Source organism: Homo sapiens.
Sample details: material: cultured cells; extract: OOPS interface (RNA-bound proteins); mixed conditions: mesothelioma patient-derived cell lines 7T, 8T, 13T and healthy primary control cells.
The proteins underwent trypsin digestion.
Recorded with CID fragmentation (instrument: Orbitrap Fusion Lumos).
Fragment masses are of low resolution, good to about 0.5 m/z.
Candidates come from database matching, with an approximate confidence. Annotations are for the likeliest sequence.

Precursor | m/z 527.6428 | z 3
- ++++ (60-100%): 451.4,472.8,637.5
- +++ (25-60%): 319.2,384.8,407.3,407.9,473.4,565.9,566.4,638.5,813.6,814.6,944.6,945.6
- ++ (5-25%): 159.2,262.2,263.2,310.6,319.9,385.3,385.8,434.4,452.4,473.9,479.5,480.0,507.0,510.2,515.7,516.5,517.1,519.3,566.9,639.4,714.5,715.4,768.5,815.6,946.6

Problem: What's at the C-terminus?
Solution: Lysine [K].

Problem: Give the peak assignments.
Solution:
451.4 → y1+ +K(tmtpro)
637.5 → y2+ +W
319.2 → y2++
768.5 → y3+ +M
384.8 → y3++
714.5 → b3+ +(tmtpro)-FYV
813.6 → b4+ +V
407.3 → b4++
944.6 → b5+ +M
472.8 → b5++
159.2 → imm(W)
638.5 → y2+ isotope

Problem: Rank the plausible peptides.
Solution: (tmtpro)-FYVVMWK(tmtpro)
Reliability: 0.99

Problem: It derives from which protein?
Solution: Thrombospondin-1 (THBS1, P07996), residues 1035 to 1041; number of other genes with the same peptide: 4.

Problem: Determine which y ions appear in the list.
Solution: y1, y2 and y3.